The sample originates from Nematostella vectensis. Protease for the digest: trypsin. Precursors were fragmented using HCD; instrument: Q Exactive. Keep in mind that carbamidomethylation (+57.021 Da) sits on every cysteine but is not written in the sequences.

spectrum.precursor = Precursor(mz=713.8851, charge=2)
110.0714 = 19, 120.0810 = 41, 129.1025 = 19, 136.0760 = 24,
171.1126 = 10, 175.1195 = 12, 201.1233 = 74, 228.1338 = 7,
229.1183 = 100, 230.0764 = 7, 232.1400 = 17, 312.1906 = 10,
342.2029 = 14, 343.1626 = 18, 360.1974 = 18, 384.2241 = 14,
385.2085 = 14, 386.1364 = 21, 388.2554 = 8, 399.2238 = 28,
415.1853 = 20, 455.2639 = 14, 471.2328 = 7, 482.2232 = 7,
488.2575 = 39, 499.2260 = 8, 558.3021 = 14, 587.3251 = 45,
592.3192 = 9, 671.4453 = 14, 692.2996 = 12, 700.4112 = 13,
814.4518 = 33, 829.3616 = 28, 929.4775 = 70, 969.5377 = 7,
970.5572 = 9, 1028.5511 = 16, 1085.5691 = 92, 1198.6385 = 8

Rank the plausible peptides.
DLIGVDNLVQQGR
Est. probability: 99%

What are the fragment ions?
b_2 229.1183
y_10 1085.5691
a_2 201.1233
y_8 929.4775
y_5 587.3251
y_4 488.2575
y_7 814.4518
b_4 399.2238
y_3 360.1974
DNL internal 343.1626
y_2 232.1400
y_9 1028.5511
b_3 342.2029
NLVQ internal 455.2639
IGVD internal 385.2085
y_6 700.4112
y_1 175.1195
IG internal 171.1126
NL internal 228.1338
DN internal 230.0764
y_4-NH3 471.2328